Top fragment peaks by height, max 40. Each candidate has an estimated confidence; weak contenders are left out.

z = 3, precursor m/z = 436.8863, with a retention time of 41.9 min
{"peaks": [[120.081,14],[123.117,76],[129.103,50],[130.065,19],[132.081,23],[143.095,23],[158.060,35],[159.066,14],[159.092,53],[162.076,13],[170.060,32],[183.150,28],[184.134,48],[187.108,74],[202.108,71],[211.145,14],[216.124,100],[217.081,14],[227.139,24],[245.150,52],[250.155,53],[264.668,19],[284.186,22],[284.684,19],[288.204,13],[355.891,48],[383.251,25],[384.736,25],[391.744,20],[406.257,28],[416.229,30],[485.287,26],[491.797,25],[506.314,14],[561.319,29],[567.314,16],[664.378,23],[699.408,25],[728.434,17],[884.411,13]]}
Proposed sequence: DVPLEAEVDHGK
Match probability: 60%
Measured neutral mass: 1307.637 Da
Assigned peaks: 884.411 y8; 129.103 y1-H2O; 187.108 a2

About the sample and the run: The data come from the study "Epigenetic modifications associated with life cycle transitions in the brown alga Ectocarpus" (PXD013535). Source species: Ectocarpus siliculosus. The study surveys histone post-translational modifications in the brown alga Ectocarpus by mass spectrometry of gel-purified histones. It combines this census with ChIP-seq and RNA-seq of sporophyte and gametophyte generations to relate histone marks to generation-biased gene expression. The deposited runs are identification runs. Recorded for this sample: strain: Ec32; material: histones from isolated nuclei; extract: acid-extracted histones, SDS-PAGE gel band, protease digest. Proteins were digested with trypsin. Peptides were fragmented with HCD and the spectra were recorded on Q Exactive HF-X.